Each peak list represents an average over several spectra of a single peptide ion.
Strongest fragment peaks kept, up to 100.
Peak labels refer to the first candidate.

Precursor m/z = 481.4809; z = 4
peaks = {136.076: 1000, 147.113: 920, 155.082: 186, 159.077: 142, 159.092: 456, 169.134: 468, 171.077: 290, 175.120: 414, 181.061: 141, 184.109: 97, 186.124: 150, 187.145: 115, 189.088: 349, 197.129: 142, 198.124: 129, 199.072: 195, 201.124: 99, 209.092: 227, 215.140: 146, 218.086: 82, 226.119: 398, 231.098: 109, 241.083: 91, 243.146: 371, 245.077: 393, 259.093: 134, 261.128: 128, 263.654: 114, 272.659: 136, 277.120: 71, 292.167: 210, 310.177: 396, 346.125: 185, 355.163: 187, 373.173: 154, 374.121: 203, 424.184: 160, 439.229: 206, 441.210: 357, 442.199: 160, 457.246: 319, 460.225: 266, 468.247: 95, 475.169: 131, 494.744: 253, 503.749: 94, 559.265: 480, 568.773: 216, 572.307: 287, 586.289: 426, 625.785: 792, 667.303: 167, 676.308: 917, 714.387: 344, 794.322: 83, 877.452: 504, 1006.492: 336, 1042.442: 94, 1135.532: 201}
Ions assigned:
y1 +K	147.113
y2 +Y	310.177
y3 +F	457.246
y4 +E	586.289
y5 +K	714.387
y6 +Y	877.452
y6^2	439.229
y7 +E	1006.492
y7^2	503.749
y8 +E	1135.532
y9^2 +D	625.785
y10^2 +T	676.308
b2 +NK	243.146
b5 +SEI	572.307
y2-H2O	292.167
y7-H2O^2	494.744
y8-H2O^2	559.265
y10-H2O^2	667.303
b2-NH3	226.119
b4-H2O	441.210
b4-NH3	442.199
internal IT-CO	187.145
internal IT-H2O	197.129
internal IT	215.140
internal EE-CO	231.098
internal EE-H2O	241.083
internal DE	245.077
internal EE	259.093
internal EF	277.120
internal TDE	346.125
internal DEE	374.121
internal TDEE	475.169
immonium Y	136.076
Suggested sequence: NKSEITDEEYKEFYK [0.99]
Modifications: none | Calculated monoisotopic mass: 1921.8945 Da | Explained intensity: 68% | Backbone bonds with an ion: 11 of 14 | Protein match: Chaperone protein HtpG (htpG, P0A6Z3) | Taxon: Escherichia coli

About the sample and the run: The sample analysed here came from Escherichia coli. The method of fragmentation was HCD.